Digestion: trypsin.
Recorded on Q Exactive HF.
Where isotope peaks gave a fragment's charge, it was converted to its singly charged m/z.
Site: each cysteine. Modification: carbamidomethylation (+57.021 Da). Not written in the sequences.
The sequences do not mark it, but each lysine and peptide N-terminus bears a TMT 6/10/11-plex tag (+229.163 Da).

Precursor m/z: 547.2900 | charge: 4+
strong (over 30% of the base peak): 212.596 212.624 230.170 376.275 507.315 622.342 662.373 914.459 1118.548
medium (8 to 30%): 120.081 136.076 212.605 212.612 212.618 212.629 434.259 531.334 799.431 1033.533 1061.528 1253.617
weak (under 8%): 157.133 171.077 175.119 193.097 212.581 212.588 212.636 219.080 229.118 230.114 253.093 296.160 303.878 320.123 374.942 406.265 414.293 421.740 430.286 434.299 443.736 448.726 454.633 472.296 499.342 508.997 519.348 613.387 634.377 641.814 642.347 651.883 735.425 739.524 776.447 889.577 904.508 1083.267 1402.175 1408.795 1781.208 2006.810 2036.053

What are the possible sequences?
ISTMHDFGYVALDMK
Match probability: 0.99

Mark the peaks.
914.459 [b6], 1118.548 [b8], 376.275 [y1], 230.170 [whole tag], 662.373 [b4], 507.315 [y2], 622.342 [y3], 799.431 [b5], 136.076 [imm(Y)], 1061.528 [b7], 531.334 [b3], 1033.533 [a7], 120.081 [imm(F)], 253.093 [internal HD], 634.377 [a4], 229.118 [internal LD], 735.425 [y4], 430.286 [b2], 320.123 [internal DFG], 448.726 [b6-H2O(2+)]

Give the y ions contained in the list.
y1, y2, y3 and y4.